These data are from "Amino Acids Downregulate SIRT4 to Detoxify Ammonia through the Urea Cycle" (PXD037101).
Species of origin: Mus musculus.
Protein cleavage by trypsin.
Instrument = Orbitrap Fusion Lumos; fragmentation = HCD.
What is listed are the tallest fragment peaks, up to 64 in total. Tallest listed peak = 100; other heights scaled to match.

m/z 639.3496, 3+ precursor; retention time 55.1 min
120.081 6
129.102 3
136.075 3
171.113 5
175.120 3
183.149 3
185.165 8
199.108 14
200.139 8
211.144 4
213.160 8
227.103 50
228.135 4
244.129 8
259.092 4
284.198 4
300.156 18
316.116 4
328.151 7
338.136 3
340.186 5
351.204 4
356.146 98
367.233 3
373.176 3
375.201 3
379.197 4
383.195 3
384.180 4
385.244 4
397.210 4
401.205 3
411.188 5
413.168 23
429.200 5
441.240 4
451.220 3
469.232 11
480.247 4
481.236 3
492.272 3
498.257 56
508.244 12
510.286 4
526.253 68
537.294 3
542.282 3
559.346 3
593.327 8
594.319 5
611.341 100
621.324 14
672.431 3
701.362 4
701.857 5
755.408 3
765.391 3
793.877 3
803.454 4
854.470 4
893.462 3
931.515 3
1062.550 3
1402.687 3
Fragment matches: 129.102 -> y1-18; 200.139 -> a2; 228.135 -> b2; 441.240 -> b4; 559.346 -> y5; 672.431 -> y6; 755.408 -> b6; 803.454 -> y7; 854.470 -> b7; 931.515 -> y8; 1062.550 -> y9
Candidate: NLVNK[Carbamidomethyl]EVMQMLVELAK (very low)
Precursor neutral mass: 1915.027 Da